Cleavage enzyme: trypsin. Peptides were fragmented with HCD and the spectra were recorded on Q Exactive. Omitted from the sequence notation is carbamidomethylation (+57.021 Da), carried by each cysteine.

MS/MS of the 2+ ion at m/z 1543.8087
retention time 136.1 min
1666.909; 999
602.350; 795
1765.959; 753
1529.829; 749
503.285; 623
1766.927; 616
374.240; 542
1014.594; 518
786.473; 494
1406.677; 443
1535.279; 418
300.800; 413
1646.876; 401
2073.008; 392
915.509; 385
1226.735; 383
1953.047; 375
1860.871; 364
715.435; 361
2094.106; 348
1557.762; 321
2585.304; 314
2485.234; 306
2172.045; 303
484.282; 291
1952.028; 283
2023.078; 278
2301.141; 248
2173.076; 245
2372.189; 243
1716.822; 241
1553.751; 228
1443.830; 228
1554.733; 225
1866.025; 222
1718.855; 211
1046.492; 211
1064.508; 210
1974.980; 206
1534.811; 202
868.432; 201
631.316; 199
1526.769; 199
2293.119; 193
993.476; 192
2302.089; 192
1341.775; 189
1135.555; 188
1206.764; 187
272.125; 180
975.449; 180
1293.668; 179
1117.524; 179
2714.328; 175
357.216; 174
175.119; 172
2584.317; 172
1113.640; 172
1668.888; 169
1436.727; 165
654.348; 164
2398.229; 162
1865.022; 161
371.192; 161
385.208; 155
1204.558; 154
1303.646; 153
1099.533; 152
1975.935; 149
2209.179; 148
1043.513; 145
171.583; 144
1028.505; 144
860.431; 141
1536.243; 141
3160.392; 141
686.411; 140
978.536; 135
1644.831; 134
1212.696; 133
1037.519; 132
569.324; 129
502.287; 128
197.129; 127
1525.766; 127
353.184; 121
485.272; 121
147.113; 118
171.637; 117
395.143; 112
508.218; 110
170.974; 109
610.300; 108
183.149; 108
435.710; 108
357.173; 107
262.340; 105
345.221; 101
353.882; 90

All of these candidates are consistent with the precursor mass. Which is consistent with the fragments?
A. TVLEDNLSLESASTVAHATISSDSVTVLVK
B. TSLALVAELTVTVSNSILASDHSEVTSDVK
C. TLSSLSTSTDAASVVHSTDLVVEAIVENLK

Answer: C, TLSSLSTSTDAASVVHSTDLVVEAIVENLK. Matched b and y ion counts: 1 for A, 1 for B and 32 for C.

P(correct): 99%
What each peak is:
147.113,y1
197.129,b2-H2O
357.216,y3-NH3
371.192,b4-H2O
374.240,y3
484.282,b5-H2O
485.272,y4-H2O
502.287,b5
503.285,y4
602.350,y5
715.435,y6
786.473,y7
860.431,b9-H2O
915.509,y8
975.449,b10-H2O
993.476,b10
1014.594,y9
1046.492,b11-H2O
1064.508,b11
1113.640,y10
1117.524,b12-H2O
1135.555,b12
1204.558,b13-H2O
1226.735,y11
1303.646,b14-H2O
1341.775,y12
1436.727,y28++
1529.829,y14
1534.811,precursor-H2O++
1535.279,precursor-NH3++
1557.762,b16
1644.831,b17
1666.909,y15
1765.959,y16
1860.871,b19
1865.022,y17
1866.025,y17 M+1
2023.078,y19
2073.008,b21
2094.106,y20
2209.179,y21
2301.141,b23
2372.189,b24
2485.234,b25
2584.317,b26
2585.304,y25